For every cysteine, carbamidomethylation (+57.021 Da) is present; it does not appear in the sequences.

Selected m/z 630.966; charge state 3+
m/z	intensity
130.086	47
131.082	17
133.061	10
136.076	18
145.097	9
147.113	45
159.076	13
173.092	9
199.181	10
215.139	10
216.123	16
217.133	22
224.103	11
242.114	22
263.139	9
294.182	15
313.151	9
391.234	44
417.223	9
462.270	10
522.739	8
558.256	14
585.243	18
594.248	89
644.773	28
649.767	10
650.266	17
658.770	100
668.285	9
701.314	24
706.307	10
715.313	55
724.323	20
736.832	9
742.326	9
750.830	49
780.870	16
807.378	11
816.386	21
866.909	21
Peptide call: GTTALLFSNEDELAPFK, carrying a calcium ion in place of two protons (+37.947 Da) at an undetermined site
ID confidence: 0.90
Also possible: none close
Protein's organism: Coprothermobacter proteolyticus
Explained peaks: 130.086 -> y1-NH3; 131.082 -> a2; 145.097 -> int(TA-CO); 147.113 -> y1; 159.076 -> b2; 173.092 -> int(TA); 242.114 -> b3-H2O; 294.182 -> y2; 313.151 -> b4-H2O; 391.234 -> y3; 462.270 -> y4; 585.243 -> y10-H2O++; 594.248 -> y10++; 715.313 -> y12-H2O++; 724.323 -> y12++; 780.870 -> y13++; 807.378 -> y14-H2O++; 816.386 -> y14++; 866.909 -> y15++

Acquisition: The proteins were cleaved with trypsin. Run on Q Exactive, fragmented with HCD.